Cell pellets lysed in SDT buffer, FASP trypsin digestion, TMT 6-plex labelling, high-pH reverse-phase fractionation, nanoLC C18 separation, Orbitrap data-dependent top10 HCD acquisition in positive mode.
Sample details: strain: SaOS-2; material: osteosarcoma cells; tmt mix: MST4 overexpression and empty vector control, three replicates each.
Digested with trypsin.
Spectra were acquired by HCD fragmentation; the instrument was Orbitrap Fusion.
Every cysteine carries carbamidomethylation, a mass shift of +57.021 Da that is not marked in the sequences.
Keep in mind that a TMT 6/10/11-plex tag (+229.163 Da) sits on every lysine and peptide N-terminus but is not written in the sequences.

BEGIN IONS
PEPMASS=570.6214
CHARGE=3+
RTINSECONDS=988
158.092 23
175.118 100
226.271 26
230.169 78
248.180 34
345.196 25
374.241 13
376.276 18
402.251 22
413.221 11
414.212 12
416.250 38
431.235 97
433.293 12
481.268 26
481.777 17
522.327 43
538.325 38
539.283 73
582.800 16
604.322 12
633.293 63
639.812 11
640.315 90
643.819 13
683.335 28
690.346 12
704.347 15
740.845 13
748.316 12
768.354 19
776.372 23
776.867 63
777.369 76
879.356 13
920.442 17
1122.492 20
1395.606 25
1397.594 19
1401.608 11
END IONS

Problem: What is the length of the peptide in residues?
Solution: Peptide length = 10 residues.

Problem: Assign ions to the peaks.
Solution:
- 158.092: y1-NH3
- 175.118: y1
- 230.169: tag ion
- 345.196: b1
- 413.221: y3-H2O
- 414.212: y3-NH3
- 416.250: b3^2
- 431.235: y3
- 481.777: b4^2
- 539.283: b5^2
- 582.800: b6^2
- 633.293: y5
- 640.315: b7^2
- 683.335: y9^2
- 704.347: b8^2
- 748.316: y6
- 879.356: y7

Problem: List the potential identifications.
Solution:
* DKEMDSDQQR - confident